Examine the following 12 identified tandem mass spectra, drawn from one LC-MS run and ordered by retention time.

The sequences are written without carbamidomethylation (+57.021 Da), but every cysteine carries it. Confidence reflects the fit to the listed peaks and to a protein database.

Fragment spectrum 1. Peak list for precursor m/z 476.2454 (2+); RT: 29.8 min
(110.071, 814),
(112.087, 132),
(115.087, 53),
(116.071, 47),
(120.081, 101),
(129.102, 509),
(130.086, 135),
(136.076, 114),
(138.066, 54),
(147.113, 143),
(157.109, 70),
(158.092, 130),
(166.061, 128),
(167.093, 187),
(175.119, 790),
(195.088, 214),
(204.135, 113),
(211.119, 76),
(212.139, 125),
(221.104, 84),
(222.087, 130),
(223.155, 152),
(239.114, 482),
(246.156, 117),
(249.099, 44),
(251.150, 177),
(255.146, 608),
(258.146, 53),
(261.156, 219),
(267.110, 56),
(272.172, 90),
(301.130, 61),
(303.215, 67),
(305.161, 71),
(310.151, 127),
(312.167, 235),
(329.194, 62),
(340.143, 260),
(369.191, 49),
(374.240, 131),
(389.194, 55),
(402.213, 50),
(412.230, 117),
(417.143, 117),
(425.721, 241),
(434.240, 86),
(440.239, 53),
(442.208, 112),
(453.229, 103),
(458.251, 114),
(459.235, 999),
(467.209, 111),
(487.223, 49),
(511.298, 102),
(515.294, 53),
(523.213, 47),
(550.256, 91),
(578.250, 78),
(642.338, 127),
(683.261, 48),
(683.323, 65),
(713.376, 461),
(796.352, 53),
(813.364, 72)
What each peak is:
110.071  H immonium
129.102  y(1)-H2O
130.086  y(1)-NH3
147.113  y(1)
204.135  y(2)
211.119  a(2)
221.104  b(2)-H2O
239.114  b(2)
261.156  y(3)
310.151  b(3)
340.143  int HAM
374.240  y(4)
425.721  y(8) 2+
453.229  int AMHI
511.298  y(5)
550.256  a(5)
578.250  b(5)
642.338  y(6)
713.376  y(7)
Assignment: THAMHIGGK
Assignment confidence: 99%
Modified residues: none | Calculated mass: 950.4756 Da | Measured neutral mass: 950.476 Da

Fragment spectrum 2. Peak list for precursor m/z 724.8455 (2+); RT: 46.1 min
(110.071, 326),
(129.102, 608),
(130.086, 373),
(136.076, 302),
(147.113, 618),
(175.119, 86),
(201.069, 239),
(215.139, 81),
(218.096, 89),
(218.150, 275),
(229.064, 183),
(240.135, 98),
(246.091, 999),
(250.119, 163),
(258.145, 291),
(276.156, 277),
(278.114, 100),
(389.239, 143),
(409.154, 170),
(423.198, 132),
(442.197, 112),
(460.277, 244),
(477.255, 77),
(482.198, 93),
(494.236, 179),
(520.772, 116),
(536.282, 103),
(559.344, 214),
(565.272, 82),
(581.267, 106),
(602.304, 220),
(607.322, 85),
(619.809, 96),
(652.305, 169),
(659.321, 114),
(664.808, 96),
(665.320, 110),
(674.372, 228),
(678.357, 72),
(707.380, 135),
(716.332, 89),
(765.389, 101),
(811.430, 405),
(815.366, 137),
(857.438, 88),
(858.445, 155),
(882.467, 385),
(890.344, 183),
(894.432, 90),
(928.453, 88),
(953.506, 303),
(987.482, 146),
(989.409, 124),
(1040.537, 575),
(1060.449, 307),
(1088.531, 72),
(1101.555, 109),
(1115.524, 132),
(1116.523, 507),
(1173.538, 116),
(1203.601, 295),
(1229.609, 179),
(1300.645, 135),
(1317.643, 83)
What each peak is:
110.071  H immonium
129.102  y(1)-H2O
130.086  y(1)-NH3
136.076  Y immonium
147.113  y(1)
218.096  a(2)
229.064  b(2)-NH3
246.091  b(2)
250.119  int NY-CO
258.145  y(2)-H2O
276.156  y(2)
278.114  int NY
389.239  y(3)
409.154  b(3)
423.198  int AHDV
460.277  y(4)
477.255  y(9) 2+
520.772  y(10) 2+
559.344  y(5)
602.304  y(11) 2+
659.321  y(12) 2+
674.372  y(6)
716.332  prec-NH3 2+
811.430  y(7)
882.467  y(8)
890.344  b(8)
953.506  y(9)
989.409  b(9)
1040.537  y(10)
1060.449  b(10)
1173.538  b(11)
1203.601  y(11)
1317.643  y(12)
Assignment: MNYSAAHDVALEK
Assignment confidence: 99%
Modified residues: none | Calculated mass: 1447.6766 Da | Measured neutral mass: 1447.676 Da

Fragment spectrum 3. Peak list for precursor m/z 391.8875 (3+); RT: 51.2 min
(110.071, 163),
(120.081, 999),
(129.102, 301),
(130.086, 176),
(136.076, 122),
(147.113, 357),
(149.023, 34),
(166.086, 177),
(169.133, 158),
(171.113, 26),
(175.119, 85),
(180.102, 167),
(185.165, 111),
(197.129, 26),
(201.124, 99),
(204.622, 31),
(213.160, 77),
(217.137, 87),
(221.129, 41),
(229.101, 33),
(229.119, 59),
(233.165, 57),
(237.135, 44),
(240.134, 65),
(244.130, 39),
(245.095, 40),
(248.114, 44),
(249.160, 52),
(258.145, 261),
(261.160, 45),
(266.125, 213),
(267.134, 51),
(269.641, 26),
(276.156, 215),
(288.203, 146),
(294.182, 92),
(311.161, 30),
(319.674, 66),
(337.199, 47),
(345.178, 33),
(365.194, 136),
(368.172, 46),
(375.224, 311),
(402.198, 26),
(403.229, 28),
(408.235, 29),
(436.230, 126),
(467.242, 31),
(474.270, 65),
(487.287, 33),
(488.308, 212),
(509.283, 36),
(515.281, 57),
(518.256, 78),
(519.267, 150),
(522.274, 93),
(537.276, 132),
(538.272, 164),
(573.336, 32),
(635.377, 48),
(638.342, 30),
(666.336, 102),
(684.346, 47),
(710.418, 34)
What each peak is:
175.119  y(1)
288.203  y(2)
403.229  y(3)
518.256  y(4)
Assignment: KVEVSIDDIR
Assignment confidence: 90%
Modified residues: none | Calculated mass: 1172.6401 Da | Measured neutral mass: 1172.641 Da
Looks chimeric with: GAHVATFLVEK, 3+, precursor 391.22. Ions: y(1) 147.113, b(3) 266.125, y(2) 276.156, b(4) 365.194, y(3) 375.224, b(5) 436.230, y(4) 488.308, b(6) 537.276, y(5) 635.377, b(7) 684.346

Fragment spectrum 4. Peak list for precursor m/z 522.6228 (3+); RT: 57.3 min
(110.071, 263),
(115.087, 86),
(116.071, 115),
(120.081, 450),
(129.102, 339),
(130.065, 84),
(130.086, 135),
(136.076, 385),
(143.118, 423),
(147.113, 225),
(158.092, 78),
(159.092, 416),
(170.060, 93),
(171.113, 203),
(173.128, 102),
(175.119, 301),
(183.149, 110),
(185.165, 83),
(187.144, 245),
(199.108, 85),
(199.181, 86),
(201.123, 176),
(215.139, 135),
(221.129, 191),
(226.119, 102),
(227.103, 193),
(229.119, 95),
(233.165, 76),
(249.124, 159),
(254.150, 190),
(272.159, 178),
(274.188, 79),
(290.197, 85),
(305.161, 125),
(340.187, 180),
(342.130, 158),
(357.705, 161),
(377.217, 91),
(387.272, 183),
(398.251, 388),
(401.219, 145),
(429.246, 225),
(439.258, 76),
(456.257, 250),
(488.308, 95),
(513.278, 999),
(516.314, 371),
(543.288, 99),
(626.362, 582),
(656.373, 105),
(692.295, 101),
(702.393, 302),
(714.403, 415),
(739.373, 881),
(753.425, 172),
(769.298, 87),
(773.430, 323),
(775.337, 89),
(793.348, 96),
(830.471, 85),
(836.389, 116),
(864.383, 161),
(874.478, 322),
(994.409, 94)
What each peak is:
129.102  y(1)-H2O
130.086  y(1)-NH3
147.113  y(1)
357.705  y(6) 2+
398.251  b(3)
488.308  y(4)
714.403  y(6)
739.373  b(6)
Assignment: RIQPEDIPELVEK
Assignment confidence: 90%
Modified residues: none | Calculated mass: 1564.8461 Da | Measured neutral mass: 1564.847 Da

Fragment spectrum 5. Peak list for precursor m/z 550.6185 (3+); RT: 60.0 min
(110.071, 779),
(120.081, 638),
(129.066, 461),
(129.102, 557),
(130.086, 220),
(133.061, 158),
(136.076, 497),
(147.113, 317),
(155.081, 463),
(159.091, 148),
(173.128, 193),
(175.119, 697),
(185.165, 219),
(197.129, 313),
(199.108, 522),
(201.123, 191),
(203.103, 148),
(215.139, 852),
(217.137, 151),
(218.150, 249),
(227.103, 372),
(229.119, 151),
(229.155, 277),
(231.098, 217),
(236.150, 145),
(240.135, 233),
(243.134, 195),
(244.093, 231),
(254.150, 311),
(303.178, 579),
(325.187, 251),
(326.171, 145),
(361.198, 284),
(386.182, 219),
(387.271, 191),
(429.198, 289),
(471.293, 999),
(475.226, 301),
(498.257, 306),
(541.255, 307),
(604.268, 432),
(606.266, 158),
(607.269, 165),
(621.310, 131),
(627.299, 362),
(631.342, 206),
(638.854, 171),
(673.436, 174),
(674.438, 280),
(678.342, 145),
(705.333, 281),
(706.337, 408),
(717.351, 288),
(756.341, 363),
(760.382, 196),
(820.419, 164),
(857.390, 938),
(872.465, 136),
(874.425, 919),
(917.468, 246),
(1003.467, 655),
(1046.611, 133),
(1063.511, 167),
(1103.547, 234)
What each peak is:
110.071  H immonium
129.066  b(2)
159.091  W immonium
175.119  y(1)
240.135  int AAP
303.178  y(2)
475.226  y(4)
604.268  y(5)
621.310  int PIHWS
717.351  y(6)
917.468  y(8)
1103.547  y(9)
Assignment: GAAPIHWSILEGDQR
Assignment confidence: 99%
Modified residues: none | Calculated mass: 1648.8322 Da | Measured neutral mass: 1648.834 Da

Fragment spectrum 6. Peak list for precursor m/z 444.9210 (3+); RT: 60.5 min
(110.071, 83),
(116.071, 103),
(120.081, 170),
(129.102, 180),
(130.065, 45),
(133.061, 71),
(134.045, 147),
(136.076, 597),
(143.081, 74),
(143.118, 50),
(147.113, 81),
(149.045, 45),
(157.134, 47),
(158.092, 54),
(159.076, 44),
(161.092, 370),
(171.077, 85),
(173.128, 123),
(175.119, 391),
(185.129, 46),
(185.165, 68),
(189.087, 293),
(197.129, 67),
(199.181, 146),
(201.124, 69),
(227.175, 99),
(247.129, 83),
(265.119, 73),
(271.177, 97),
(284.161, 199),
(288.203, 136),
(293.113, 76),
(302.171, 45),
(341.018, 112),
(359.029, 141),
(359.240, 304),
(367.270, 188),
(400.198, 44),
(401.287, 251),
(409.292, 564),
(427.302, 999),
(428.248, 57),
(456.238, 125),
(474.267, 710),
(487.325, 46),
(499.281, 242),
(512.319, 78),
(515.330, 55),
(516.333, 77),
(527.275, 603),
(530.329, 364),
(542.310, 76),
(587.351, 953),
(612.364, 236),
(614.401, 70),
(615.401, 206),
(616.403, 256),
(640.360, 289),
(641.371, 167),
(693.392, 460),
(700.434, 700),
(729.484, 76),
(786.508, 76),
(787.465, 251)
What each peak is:
136.076  Y immonium
158.092  y(1)-NH3
175.119  y(1)
271.177  y(2)-NH3
288.203  y(2)
401.287  y(3)
456.238  b(4)
499.281  a(5)
512.319  y(4)-H2O
527.275  b(5)
530.329  y(4)
612.364  a(6)
640.360  b(6)
693.392  y(5)
Assignment: RPMAAIYEIIR
Assignment confidence: 99%
Modified residues: none | Calculated mass: 1331.7384 Da | Measured neutral mass: 1331.741 Da

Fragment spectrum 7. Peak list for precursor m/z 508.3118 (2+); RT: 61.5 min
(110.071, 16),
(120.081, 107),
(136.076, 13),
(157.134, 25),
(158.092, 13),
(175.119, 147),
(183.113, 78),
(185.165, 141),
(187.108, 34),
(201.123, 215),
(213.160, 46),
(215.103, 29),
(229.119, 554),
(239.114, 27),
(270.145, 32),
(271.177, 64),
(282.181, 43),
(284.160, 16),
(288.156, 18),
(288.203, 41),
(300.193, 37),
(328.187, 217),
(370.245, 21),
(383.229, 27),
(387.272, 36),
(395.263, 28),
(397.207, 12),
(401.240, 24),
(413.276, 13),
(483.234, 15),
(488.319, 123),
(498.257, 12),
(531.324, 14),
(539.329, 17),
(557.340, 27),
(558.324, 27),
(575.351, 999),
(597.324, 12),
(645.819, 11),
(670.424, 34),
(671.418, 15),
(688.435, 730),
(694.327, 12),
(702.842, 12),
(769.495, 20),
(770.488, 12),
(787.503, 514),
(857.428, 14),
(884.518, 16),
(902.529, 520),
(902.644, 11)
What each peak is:
158.092  y(1)-NH3
175.119  y(1)
185.165  int VI-CO
187.108  int DV-CO
201.123  a(2)
213.160  int VI
215.103  int DV
229.119  b(2)
270.145  int STV-H2O
271.177  y(2)-NH3
288.156  int STV
288.203  y(2)
300.193  a(3)
328.187  b(3)
370.245  y(3)-NH3
387.272  y(3)
401.240  int VIST
488.319  y(4)
557.340  y(5)-H2O
558.324  y(5)-NH3
575.351  y(5)
670.424  y(6)-H2O
688.435  y(6)
769.495  y(7)-H2O
787.503  y(7)
884.518  y(8)-H2O
902.529  y(8)
Assignment: IDVISTVIR
Assignment confidence: 99%
Modified residues: none | Calculated mass: 1014.6073 Da | Measured neutral mass: 1014.609 Da

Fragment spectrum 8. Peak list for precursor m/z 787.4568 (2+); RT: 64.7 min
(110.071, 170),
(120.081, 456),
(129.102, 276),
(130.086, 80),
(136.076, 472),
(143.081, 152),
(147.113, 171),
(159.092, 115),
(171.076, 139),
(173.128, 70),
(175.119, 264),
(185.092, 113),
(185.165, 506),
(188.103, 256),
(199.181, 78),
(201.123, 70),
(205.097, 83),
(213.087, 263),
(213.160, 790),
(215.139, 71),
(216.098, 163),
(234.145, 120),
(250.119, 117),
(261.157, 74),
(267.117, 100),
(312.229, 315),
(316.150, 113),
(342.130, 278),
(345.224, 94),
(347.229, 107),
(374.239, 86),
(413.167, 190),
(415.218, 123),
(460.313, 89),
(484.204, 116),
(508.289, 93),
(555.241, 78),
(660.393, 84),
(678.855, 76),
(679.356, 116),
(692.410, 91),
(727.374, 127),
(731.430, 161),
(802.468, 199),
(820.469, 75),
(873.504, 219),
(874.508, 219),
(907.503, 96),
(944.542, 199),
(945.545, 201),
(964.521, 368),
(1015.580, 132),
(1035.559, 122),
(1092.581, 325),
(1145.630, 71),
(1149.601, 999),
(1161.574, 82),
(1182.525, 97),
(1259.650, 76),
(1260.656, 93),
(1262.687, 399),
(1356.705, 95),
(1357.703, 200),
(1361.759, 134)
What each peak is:
136.076  Y immonium
175.119  y(1)
185.165  a(2)
188.103  int SQ-CO
213.160  b(2)
216.098  int SQ
312.229  b(3)
345.224  y(3)
508.289  y(4)
692.410  y(6)
820.469  y(7)
907.503  y(8)
964.521  y(9)
1035.559  y(10)
1092.581  y(11)
1149.601  y(12)
1262.687  y(13)
1361.759  y(14)
Assignment: LVVLGGAGSQALYGIR
Assignment confidence: 99%
Modified residues: none | Calculated mass: 1572.8988 Da | Measured neutral mass: 1572.899 Da

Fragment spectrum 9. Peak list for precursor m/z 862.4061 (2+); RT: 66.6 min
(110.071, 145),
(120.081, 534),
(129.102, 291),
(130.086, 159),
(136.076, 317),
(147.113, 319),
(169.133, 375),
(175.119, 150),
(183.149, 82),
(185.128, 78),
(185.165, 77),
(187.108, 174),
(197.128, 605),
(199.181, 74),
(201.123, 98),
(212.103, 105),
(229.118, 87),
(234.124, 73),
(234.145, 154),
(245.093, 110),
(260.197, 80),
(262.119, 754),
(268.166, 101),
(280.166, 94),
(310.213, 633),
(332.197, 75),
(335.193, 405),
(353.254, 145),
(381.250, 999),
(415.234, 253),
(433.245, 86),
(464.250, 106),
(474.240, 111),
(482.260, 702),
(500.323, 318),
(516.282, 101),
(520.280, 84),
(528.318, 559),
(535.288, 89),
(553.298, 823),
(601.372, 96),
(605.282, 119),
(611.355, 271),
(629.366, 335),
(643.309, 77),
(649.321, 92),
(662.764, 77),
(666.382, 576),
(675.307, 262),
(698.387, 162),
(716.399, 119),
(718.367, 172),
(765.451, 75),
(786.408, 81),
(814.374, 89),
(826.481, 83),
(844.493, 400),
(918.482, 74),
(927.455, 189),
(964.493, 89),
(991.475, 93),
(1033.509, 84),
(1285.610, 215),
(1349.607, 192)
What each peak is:
120.081  F immonium
129.102  y(1)-H2O
130.086  y(1)-NH3
147.113  y(1)
234.124  a(2)
245.093  b(2)-NH3
260.197  y(2)
262.119  b(2)
520.280  y(4)
643.309  y(11)-CH4SO 2+
649.321  y(5)
675.307  y(11) 2+
991.475  y(8)
1285.610  y(11)-CH4SO
1349.607  y(11)
Assignment: FNLPNM(+15.99)NEVEEMIK
Assignment confidence: 99%
Modified residues: oxidation on M6 | Calculated mass: 1722.7957 Da | Measured neutral mass: 1722.798 Da

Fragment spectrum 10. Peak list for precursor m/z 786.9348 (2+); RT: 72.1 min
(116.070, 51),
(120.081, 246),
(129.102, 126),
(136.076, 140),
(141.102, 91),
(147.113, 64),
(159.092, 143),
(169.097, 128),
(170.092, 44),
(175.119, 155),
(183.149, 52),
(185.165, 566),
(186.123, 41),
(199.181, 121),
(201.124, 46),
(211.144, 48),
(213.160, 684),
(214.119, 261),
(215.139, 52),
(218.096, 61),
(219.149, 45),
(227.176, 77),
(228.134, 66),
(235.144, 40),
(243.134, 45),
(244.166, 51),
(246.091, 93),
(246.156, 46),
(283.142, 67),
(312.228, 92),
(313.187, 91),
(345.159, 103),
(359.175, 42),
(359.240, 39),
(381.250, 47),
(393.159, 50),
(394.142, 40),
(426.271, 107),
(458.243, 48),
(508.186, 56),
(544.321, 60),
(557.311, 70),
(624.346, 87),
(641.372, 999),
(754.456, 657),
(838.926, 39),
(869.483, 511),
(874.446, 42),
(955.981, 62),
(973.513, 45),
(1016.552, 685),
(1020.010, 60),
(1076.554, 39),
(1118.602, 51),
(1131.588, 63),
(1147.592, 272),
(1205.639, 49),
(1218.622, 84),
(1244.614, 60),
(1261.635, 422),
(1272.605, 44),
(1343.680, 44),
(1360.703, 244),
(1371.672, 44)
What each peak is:
120.081  F immonium
175.119  y(1)
183.149  int LP-CO
185.165  a(2)
186.123  int VN-CO
211.144  int LP
213.160  b(2)
214.119  int VN
218.096  int NM-CO
246.091  int NM
246.156  y(2)
283.142  int PGQ
312.228  b(3)
313.187  int VVN
345.159  int VNM
359.240  y(3)
393.159  int NMF
394.142  int MFD
426.271  b(4)
508.186  int NMFD
544.321  y(5)
557.311  b(5)
624.346  y(6)-NH3
641.372  y(6)
754.456  y(7)
869.483  y(8)
1016.552  y(9)
1147.592  y(10)
1244.614  y(11)-NH3
1261.635  y(11)
1343.680  y(12)-NH3
1360.703  y(12)
Assignment: IVVNMFDLPGQLAR
Assignment confidence: 99%
Modified residues: none | Calculated mass: 1571.8494 Da | Measured neutral mass: 1571.855 Da

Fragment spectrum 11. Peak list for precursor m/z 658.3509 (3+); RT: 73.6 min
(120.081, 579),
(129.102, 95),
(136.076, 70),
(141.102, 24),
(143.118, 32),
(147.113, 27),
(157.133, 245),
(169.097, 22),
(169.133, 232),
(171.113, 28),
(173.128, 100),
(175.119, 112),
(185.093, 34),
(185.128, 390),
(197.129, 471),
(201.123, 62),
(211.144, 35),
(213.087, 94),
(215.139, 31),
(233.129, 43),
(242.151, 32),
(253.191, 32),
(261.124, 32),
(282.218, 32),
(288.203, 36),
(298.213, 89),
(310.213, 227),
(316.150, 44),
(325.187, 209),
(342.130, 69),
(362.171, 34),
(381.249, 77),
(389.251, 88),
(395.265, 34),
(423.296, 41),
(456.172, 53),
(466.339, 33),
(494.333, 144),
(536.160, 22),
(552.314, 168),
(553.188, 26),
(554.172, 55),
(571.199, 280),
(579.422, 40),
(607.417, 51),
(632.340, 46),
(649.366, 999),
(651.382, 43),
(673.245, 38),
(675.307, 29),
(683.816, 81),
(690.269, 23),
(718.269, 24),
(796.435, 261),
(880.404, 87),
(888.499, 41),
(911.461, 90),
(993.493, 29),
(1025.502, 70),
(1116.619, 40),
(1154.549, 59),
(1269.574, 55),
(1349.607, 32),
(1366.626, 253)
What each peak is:
120.081  F immonium
136.076  Y immonium
157.133  a(2)
169.133  int PV-CO
175.119  y(1)
185.093  int PD-CO
185.128  b(2)
197.129  int PV
211.144  int LP
213.087  int PD
215.139  int TI
233.129  int PY-CO
261.124  int PY
288.203  y(2)
298.213  b(3)
310.213  int LPV
325.187  y(5) 2+
342.130  int PDE
362.171  int PYT
389.251  y(3)
395.265  b(4)
423.296  int LLPV
456.172  int PDEN
466.339  a(5)
494.333  b(5)
552.314  y(4)
571.199  int PDEND
579.422  a(6)
607.417  b(6)
632.340  y(5)-NH3
649.366  y(5)
675.307  y(11)-NH3 2+
683.816  y(11) 2+
718.269  int PDENDF
796.435  y(6)
911.461  y(7)
1025.502  y(8)
1154.549  y(9)
1269.574  y(10)
1349.607  y(11)-NH3
1366.626  y(11)
Assignment: ALLPVIPDENDFPYTIR
Assignment confidence: 99%
Modified residues: none | Calculated mass: 1972.0306 Da | Measured neutral mass: 1972.031 Da

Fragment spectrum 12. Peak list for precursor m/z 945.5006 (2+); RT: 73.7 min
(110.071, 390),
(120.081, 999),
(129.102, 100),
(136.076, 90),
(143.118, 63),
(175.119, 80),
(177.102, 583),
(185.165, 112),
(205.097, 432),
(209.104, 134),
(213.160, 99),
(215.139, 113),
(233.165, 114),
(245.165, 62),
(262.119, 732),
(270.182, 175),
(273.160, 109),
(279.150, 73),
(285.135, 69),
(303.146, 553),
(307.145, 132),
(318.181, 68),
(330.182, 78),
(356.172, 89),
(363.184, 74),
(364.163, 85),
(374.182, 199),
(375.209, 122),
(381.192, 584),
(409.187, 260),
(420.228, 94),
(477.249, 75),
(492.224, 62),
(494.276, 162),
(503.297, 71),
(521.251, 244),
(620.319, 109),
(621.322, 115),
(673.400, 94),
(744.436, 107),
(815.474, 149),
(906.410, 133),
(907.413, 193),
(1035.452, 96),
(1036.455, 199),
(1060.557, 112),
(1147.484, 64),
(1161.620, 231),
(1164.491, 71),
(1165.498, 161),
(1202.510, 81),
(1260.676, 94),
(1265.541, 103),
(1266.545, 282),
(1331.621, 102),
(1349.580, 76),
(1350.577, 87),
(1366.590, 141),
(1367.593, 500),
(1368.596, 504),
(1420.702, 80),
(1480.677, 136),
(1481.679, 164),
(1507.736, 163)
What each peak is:
175.119  y(1)
185.165  a(2)
213.160  b(2)
270.182  b(3)
503.297  y(4)
673.400  y(6)
744.436  y(7)
815.474  y(8)
1060.557  y(10)
1260.676  y(12)
1420.702  y(13)
1507.736  y(14)
Assignment: VLGISCVTNMAAGILSQR
Assignment confidence: 90%
Modified residues: only the fixed ones | Calculated mass: 1888.9863 Da | Measured neutral mass: 1888.987 Da

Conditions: enzyme=trypsin. The instrument was Orbitrap Exploris 480, and the fragmentation method was HCD.